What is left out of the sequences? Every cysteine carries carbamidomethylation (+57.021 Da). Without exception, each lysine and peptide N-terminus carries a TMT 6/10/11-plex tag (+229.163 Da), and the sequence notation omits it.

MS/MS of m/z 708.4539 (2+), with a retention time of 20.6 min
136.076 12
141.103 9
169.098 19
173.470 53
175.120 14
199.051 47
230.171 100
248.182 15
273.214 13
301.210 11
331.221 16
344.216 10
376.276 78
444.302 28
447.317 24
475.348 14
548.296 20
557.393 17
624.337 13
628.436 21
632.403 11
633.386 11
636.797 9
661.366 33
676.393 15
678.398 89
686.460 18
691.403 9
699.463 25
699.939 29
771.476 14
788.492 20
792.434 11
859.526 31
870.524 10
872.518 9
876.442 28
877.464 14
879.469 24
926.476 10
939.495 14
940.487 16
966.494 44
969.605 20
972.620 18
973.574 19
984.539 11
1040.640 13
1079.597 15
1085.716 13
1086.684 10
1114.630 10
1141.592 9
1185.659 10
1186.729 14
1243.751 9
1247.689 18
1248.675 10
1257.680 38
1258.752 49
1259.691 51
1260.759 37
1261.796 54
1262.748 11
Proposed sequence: TLLAQNVAK
Confidence: high
Mods: only the fixed ones
Molecular formula: C58[13C]8H116N14[15N]2O17
Monoisotopic mass: 1414.8913 Da
Precursor error: +1.3 ppm
Explained intensity: 33%
Bonds covered: 7 of 8
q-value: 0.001
Protein match: Uncharacterized protein (CHLRE_01g022550v5, A0A2K3E654)
Protein positions: 406-414
Order taken from the database: Q5-N6
Peak assignments: 230.171 is cleaved tag | 331.221 is b1 | 376.276 is y1 | 444.302 is b2 | 447.317 is y2 | 557.393 is b3 | 628.436 is b4 | 699.463 is precursor-H2O^2+ | 699.939 is precursor-NH3^2+ | 771.476 is y5-NH3 | 788.492 is y5 | 859.526 is y6 | 870.524 is b6 | 969.605 is b7 | 972.620 is y7 | 1040.640 is b8 | 1085.716 is y8

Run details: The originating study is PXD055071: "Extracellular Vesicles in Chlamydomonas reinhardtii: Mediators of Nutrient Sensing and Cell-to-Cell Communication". Taxon: Chlamydomonas reinhardtii. Sample details: material: extracellular vesicles from culture medium. Proteolytic enzyme: trypsin. These are HCD spectra acquired on Orbitrap Fusion.